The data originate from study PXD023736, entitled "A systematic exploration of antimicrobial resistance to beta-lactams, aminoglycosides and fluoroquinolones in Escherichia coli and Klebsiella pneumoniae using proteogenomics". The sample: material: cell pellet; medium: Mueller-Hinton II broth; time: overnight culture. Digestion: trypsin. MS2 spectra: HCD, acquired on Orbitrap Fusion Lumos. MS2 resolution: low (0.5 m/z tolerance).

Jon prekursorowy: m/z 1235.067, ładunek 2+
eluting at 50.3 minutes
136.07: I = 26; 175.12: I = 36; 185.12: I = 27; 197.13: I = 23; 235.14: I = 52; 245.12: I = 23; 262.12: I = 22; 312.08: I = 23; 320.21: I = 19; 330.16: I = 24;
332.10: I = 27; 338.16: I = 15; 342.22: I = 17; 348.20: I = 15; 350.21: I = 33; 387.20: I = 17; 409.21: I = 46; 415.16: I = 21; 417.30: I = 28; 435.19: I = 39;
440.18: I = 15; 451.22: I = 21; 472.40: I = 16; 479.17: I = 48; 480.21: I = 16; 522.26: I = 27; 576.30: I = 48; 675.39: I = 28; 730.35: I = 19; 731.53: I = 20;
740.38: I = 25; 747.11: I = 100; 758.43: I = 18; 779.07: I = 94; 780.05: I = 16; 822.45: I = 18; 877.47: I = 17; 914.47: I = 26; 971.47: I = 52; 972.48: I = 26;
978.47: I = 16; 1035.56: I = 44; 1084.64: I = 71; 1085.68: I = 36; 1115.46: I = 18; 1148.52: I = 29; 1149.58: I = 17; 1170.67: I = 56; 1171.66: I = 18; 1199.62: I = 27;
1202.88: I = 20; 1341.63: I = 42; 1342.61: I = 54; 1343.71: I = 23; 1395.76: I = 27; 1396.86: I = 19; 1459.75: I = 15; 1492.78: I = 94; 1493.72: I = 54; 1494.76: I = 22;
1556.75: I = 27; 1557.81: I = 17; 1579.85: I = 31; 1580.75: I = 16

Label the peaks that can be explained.
175.12 is y1, 262.12 is y2, 576.30 is y6, 675.39 is y7, 822.45 is y8, 978.47 is y10, 1035.56 is y11, 1148.52 is y12, 1459.75 is y15, 730.35 is y15^2, 1556.75 is y16, 779.07 is y16^2, 235.14 is b2, 350.21 is b3, 479.17 is b4, 245.12 is y2-NH3, 332.10 is b3-H2O, 451.22 is a4, 136.07 is immonium Y, 480.21 is b4 M+1, 1149.58 is y12 M+1, 1557.81 is y16 M+1

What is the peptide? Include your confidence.
M(ox)SDEPSYSPPVDIGGVM(ox)VGGTVSR
P(correct): 99%

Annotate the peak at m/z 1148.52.
m/z 1148.52: y12, the last 12 residues (IGGVMVGGTVSR), charge 1+.

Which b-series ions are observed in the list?
b2, b3 and b4.

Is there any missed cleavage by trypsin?
Count: 0.